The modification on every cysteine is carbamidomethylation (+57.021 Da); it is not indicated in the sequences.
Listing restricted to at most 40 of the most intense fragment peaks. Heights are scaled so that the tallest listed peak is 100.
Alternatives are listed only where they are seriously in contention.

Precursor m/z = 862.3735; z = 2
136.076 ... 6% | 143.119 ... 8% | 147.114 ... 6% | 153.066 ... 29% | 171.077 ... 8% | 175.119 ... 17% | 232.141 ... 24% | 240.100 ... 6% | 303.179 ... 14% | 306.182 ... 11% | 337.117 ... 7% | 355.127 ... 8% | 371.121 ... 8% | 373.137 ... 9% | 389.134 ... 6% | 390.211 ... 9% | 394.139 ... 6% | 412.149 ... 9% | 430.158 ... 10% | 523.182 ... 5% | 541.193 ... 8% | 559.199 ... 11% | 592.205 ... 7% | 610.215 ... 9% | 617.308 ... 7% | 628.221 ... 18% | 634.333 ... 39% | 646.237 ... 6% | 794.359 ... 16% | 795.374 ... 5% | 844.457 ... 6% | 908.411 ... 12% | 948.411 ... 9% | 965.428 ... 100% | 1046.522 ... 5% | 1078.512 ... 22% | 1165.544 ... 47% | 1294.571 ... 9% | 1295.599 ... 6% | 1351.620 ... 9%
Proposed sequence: [Acetyl]-AGSDGESIGNCPFSQR
Conf.: firm
Chemical formula: C69H106N22O28S
Matched intensity: 77%
Bond coverage: 12 of 15
Organism: Homo sapiens
Residues whose order the peaks leave open: A1-G2, S3-D4, P12-F13
Peak annotations:
136.076 ... 6% "n/a" | 143.119 ... 8% "n/a" | 147.114 ... 6% "n/a" | 153.066 ... 29% "b2-H2O" | 171.077 ... 8% "b2" | 175.119 ... 17% "y1" | 232.141 ... 24% "n/a" | 240.100 ... 6% "b3-H2O" | 303.179 ... 14% "y2" | 306.182 ... 11% "n/a" | 337.117 ... 7% "n/a" | 355.127 ... 8% "b4-H2O" | 371.121 ... 8% "n/a" | 373.137 ... 9% "b4" | 389.134 ... 6% "int. SDGE" | 390.211 ... 9% "y3" | 394.139 ... 6% "n/a" | 412.149 ... 9% "b5-H2O" | 430.158 ... 10% "b5" | 523.182 ... 5% "n/a" | 541.193 ... 8% "b6-H2O" | 559.199 ... 11% "b6" | 592.205 ... 7% "n/a" | 610.215 ... 9% "n/a" | 617.308 ... 7% "y5-NH3" | 628.221 ... 18% "b7-H2O" | 634.333 ... 39% "y5" | 646.237 ... 6% "b7" | 794.359 ... 16% "y6" | 795.374 ... 5% "n/a" | 844.457 ... 6% "n/a" | 908.411 ... 12% "y7" | 948.411 ... 9% "y8-NH3" | 965.428 ... 100% "y8" | 1046.522 ... 5% "n/a" | 1078.512 ... 22% "y9" | 1165.544 ... 47% "y10" | 1294.571 ... 9% "n/a" | 1295.599 ... 6% "n/a" | 1351.620 ... 9% "y12"

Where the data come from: Organism: Homo sapiens. The protease used was trypsin. Fragmentation technique: HCD.